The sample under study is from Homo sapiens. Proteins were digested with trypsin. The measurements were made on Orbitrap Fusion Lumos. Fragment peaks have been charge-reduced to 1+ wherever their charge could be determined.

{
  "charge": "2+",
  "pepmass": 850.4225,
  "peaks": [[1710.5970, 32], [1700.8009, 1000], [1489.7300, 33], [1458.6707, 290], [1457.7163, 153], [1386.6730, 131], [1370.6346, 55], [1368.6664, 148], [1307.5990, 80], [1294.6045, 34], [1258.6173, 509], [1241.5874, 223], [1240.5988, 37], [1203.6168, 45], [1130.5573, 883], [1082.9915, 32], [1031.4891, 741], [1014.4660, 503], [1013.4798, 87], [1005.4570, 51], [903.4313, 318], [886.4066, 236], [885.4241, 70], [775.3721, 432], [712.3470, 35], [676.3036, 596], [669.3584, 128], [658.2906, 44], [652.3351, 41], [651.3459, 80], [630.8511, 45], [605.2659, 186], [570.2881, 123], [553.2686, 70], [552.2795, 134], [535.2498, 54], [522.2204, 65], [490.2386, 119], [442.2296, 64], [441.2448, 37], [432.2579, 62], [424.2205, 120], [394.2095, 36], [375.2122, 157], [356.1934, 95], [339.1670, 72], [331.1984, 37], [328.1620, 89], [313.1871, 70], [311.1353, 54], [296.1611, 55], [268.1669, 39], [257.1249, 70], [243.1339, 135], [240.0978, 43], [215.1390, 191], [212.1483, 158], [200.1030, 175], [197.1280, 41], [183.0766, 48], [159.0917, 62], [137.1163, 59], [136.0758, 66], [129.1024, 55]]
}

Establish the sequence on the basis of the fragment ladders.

Charge 2+ and m/z 850.4225 put the neutral mass of the precursor at 1698.830 Da.

The y ions, taken from the C-terminus, build up from water plus a proton (19.018):
y? 212.1483: +193.1305 = a stretch that the mass alone does not identify
y? 375.2122: +163.0639 = Y
y? 490.2386: +115.0264 = D
y? 605.2659: +115.0273 = D
y? 676.3036: +71.0377 = A
y? 775.3721: +99.0685 = V
y? 903.4313: +128.0592 = Q
y? 1031.4891: +128.0578 = Q
y? 1130.5573: +99.0682 = V
y? 1258.6173: +128.0600 = Q
y? 1386.6730: +128.0557 = Q
y? 1457.7163: +71.0433 = A
MH+ minus the last y ion: 242.12 = maybe E + L/I, or K + N, or N + Q; order not shown

The b series is read from the N-terminus and starts from a proton (1.007):
b2 243.1339: +242.1266 = maybe E + L/I, or K + N; order not shown
b4 442.2296: +199.0957 = maybe A + Q; order not shown
b5 570.2881: +128.0585 = Q
b6 669.3584: +99.0703 = V

Result: [242.1266]AQQVQQVADDY[193.1305], incomplete where a mass is shown.

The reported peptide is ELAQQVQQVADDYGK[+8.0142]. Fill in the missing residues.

The gap of 242.1266 is EL, calculated 242.127.
The gap of 193.1305 is GK[+8.0142], calculated 193.131.
The peptide's calculated mass is 1698.830 Da.

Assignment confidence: 99%
Peak labels: 212.1483 = y2 | 375.2122 = y3 | 490.2386 = y4 | 605.2659 = y5 | 676.3036 = y6 | 775.3721 = y7 | 903.4313 = y8 | 1031.4891 = y9 | 1130.5573 = y10 | 1258.6173 = y11 | 1386.6730 = y12 | 1457.7163 = y13 | 243.1339 = b2 | 442.2296 = b4 | 570.2881 = b5 | 669.3584 = b6 | 137.1163 = y1-H2O | 658.2906 = y6-H2O | 885.4241 = y8-H2O | 886.4066 = y8-NH3 | 1013.4798 = y9-H2O | 1014.4660 = y9-NH3 | 1240.5988 = y11-H2O | 1241.5874 = y11-NH3 | 1368.6664 = y12-H2O | 296.1611 = b3-H2O | 424.2205 = b4-H2O | 552.2795 = b5-H2O | 651.3459 = b6-H2O | 652.3351 = b6-NH3 | 215.1390 = a2 | 200.1030 = int. AQ | 257.1249 = int. QQ | 313.1871 = int. LAQ | 328.1620 = int. AQQ | 356.1934 = int. QQV | 441.2448 = int. LAQQ | 136.0758 = immonium Y